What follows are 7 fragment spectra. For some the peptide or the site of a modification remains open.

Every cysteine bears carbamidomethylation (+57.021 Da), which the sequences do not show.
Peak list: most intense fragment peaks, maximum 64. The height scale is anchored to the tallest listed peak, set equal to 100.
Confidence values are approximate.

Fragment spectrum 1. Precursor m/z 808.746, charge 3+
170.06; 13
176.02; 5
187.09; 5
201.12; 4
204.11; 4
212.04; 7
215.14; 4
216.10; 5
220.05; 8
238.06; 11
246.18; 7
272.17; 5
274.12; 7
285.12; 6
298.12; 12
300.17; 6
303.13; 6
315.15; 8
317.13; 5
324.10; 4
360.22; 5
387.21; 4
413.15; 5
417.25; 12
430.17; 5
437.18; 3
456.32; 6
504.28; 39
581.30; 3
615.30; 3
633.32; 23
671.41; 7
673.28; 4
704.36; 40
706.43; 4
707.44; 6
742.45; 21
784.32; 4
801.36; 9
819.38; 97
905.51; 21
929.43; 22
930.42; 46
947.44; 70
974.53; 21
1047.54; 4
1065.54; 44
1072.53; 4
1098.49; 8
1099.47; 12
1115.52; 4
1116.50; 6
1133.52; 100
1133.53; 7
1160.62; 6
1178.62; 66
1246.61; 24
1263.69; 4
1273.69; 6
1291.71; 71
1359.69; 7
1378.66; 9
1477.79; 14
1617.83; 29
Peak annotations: y2+ +VK 246.18, y3+ +N 360.22, y4+ +G 417.25, y5+ +S 504.28, y6+ +E 633.32, y7+ +A 704.36, y8+ +D 819.38, y9+ +Q 947.44, y10+ +W 1133.52, y11+ +L 1246.61, y12+ +L 1359.69, b4+ 456.32, b5++ +S 272.17, b6+ +Q 671.41, b7+ +A 742.45, b8+ +Y 905.51, b9+ +C 1065.54, b10+ +L 1178.62, b11+ +L 1291.71, b12+ +W 1477.79, y6-H2O+ 615.30, y9-H2O+ 929.43, y9-NH3+ 930.42, y10-H2O+ 1115.52, y10-NH3+ 1116.50, b10-H2O+ 1160.62, b10-NH3++ 581.30, b11-H2O+ 1273.69, int LS 201.12, int LT 215.14, int SQ 216.10, int CL 274.12, int LW 300.17, int WQ 315.15, int YC 324.10, int CLL 387.21, int WQD 430.17, int YCL 437.18
Assignment: KLTLSQAYCLLWQDAESGNVK [0.99]
Share of listed intensity explained: 80%
Bond coverage: 16 of 20
Precursor neutral mass: 2423.216 Da

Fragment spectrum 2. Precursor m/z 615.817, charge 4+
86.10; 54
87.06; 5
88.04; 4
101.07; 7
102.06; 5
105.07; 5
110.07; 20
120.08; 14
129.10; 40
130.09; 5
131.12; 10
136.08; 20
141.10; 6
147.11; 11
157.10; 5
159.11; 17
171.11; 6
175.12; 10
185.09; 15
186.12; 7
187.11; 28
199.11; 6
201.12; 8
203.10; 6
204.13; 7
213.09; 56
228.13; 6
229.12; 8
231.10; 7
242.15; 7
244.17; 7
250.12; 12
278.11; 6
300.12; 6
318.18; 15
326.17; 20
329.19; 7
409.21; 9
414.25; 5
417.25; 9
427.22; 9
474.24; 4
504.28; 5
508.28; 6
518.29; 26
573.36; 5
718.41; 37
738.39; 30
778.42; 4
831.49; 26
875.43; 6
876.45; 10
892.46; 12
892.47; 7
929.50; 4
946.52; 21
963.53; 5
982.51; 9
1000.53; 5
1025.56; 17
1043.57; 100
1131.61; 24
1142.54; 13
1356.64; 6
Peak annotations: y1+ +R 175.12, y3+ +LE 417.25, y4+ +S 504.28, y6+ +PH 738.39, y10+ 1142.54, y12+ +DV 1356.64, b7+ 778.42, b8+ +N 892.47, b8-NH3+ 875.43, Imm-L/I 86.10, Imm-N 87.06, Imm-D 88.04, Imm-Q 101.07, Imm-E 102.06, Imm-H 110.07
Assignment: ILHQTANNVIDVSSTEPHSLER [0.90]
Share of listed intensity explained: 21%
Bond coverage: 8 of 21
Precursor neutral mass: 2459.239 Da

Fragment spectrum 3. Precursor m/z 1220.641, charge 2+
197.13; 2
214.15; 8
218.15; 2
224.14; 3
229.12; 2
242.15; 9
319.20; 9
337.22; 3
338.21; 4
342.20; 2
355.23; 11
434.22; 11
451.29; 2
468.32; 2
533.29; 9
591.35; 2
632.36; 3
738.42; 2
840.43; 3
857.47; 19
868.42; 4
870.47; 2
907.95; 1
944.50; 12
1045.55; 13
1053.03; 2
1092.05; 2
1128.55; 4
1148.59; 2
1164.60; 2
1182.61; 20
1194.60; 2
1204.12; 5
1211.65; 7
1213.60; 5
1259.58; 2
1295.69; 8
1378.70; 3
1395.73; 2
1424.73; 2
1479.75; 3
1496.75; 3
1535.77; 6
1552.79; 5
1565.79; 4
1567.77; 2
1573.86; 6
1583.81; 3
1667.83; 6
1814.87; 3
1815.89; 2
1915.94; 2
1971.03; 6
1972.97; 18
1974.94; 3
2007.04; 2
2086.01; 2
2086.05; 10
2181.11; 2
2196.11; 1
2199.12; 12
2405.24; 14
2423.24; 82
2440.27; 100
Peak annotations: y2+ +AK 218.15, y3+ +T 319.20, y4+ +D 434.22, y5+ +V 533.29, y6+ +V 632.36, y8+ +PQ 857.47, y9+ +S 944.50, y10+ +T 1045.55, y11+ +H 1182.61, y12+ +I 1295.69, y13+ +E 1424.73, y14+ +Q 1552.79, y15+ +D 1667.83, y16++ +F 907.95, y17+ +T 1915.94, y18+ +G 1972.97, y19+ +L 2086.05, y20+ +L 2199.12, b2+ +QI 242.15, b3+ +L 355.23, b4+ +L 468.32, b12+ 1395.73, b14+ +TS 1583.81, b18+ 2007.04, y11-H2O+ 1164.60, y14-NH3+ 1535.77, y20-H2O+ 2181.11, b2-H2O+ 224.14, b3-H2O+ 337.22, b3-NH3+ 338.21, b4-NH3+ 451.29, b8-H2O+ 870.47, b10-NH3+ 1128.55, b12-NH3+ 1378.70, b13-NH3+ 1479.75, b14-H2O+ 1565.79, b19-NH3++ 1053.03, a2+ 214.15, prec+ 2440.27
Assignment: QILLGTFDQEIHTSPQVVDTAK [0.99]
Share of listed intensity explained: 67%
Bond coverage: 18 of 21
Precursor neutral mass: 2439.267 Da

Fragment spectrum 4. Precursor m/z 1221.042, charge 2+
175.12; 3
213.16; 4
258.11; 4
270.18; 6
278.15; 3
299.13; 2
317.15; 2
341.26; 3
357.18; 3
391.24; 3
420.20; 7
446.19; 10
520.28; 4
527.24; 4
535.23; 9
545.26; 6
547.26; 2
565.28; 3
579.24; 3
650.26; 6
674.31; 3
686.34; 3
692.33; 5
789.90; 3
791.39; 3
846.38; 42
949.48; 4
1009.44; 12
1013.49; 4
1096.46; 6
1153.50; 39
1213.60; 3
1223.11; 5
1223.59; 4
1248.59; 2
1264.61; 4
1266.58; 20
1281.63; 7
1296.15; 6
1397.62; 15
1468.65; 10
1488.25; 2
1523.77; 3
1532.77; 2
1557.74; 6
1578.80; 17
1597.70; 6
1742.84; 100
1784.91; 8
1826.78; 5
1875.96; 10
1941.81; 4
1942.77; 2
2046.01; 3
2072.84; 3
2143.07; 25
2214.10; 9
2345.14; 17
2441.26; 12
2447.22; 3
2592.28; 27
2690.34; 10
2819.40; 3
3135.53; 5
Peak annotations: y1+ +R 175.12, y3+ +NM 420.20, y4+ +D 535.23, y5+ +D 650.26, y7+ +PV 846.38, y8+ +Y 1009.44, y9+ +S 1096.46, y10+ +G 1153.50, y11+ +L 1266.58, y12+ +M 1397.62, y13+ +A 1468.65, y14+ +E 1597.70, y16+ +ND 1826.78, y17+ +D 1941.81, y18+ +M 2072.84, b2+ +LV 213.16, b3+ +G 270.18
Assignment: LVGVMDNDEAMLGSYPVDDNMR [0.99]
Share of listed intensity explained: 34%
Bond coverage: 17 of 21
Precursor neutral mass: 2440.069 Da

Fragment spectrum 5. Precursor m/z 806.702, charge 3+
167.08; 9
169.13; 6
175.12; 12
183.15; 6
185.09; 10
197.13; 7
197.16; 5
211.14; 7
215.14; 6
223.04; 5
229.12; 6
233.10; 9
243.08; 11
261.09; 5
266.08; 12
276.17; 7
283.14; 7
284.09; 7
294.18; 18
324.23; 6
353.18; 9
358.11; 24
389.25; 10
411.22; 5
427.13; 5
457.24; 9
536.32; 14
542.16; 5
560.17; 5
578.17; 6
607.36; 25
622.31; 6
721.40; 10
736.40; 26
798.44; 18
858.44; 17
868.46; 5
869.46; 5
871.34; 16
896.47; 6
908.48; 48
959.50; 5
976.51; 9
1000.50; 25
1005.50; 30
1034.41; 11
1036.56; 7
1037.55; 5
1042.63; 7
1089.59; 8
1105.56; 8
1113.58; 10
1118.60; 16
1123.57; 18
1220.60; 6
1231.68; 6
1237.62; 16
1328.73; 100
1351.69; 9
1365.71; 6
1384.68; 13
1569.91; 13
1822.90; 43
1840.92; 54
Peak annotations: y1+ +R 175.12, y2+ +T 276.17, y3+ +L 389.25, y4+ +F 536.32, y5+ +A 607.36, y6+ +E 736.40, y8+ +TA 908.48, y10+ +SQ 1123.57, y11+ +N 1237.62, y12+ +F 1384.68, y16+ 1840.92, b2+ +EM 261.09, b5+ +DSD 578.17, b8+ +PPV 871.34, b9+ +Y 1034.41, y10-H2O+ 1105.56, y16-H2O+ 1822.90, b2-H2O+ 243.08, b3-H2O+ 358.11, b5-H2O+ 560.17, a2+ 233.10, int PV-CO 169.13, int PV 197.13, int LT 215.14, int PPV 294.18, int PPVY 457.24
Assignment: EMDSDPPVYFNSQTAEAFLTR [0.99]
Share of listed intensity explained: 50%
Bond coverage: 13 of 20
Precursor neutral mass: 2417.084 Da

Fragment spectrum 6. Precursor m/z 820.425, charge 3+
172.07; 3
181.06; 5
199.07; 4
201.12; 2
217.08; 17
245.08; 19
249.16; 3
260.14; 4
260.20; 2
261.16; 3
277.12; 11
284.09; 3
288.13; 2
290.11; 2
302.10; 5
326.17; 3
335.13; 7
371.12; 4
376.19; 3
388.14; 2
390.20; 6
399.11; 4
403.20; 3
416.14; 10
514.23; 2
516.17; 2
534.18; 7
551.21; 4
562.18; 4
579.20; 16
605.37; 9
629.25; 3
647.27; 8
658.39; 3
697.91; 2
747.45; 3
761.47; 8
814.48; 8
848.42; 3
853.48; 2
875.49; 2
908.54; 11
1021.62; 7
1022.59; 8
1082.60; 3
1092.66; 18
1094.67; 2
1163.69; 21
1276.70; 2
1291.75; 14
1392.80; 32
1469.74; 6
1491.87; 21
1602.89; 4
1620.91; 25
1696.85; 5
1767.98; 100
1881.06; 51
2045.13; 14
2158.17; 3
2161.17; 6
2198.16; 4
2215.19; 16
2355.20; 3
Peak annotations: y2+ +IK 260.20, y5+ +PFT 605.37, y6+ +R 761.47, y7+ +F 908.54, y8+ +L 1021.62, y9+ +A 1092.66, y10+ +A 1163.69, y11+ +Q 1291.75, y12+ +T 1392.80, y13+ +V 1491.87, y14+ +E 1620.91, y15+ +F 1767.98, y16+ +I 1881.06, y18+ +NY 2158.17, y19+ +G 2215.19, b2+ +DE 245.08, b3+ +G 302.10, b4+ +N 416.14, b5+ +Y 579.20, y14-H2O+ 1602.89, y15-H2O++ 875.49, y19-NH3+ 2198.16, b3-H2O+ 284.09, b4-NH3+ 399.11, b5-NH3+ 562.18, a2+ 217.08, a4+ 388.14, a5+ 551.21, int GN 172.07, int VT 201.12, int IF 261.16, int FE 277.12, int GNY 335.13, int FEV 376.19, int IFE 390.20
Assignment: DEGNYIFEVTQAALFRPFTIK [0.99]
Share of listed intensity explained: 79%
Bond coverage: 16 of 20
Precursor neutral mass: 2458.253 Da

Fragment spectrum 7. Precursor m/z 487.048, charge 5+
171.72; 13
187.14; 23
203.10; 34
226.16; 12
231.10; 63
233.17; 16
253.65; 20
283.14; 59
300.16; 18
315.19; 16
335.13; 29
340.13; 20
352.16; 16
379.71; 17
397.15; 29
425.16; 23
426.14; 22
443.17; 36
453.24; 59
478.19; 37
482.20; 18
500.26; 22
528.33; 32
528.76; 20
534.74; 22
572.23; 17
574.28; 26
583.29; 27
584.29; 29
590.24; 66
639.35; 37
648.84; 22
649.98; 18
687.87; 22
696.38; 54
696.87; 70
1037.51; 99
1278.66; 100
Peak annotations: b4+ 583.29, b5+ +L 696.38, y10-H2O++ 574.28, b4-H2O++ 283.14
Assignment: KYYQLIQAEEDEETGKFLIN [0.60]
Precursor neutral mass: 2430.204 Da

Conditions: Sample species: Nematostella vectensis. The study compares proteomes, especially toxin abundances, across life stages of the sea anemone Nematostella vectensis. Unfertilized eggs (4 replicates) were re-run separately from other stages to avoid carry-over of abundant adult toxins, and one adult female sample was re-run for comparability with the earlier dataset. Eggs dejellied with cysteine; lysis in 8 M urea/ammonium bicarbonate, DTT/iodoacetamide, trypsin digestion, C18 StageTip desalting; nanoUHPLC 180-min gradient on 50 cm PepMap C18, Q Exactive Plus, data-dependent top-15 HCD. Digestion enzyme: trypsin. The software merged each recognised isotope cluster into one peak at charge 1.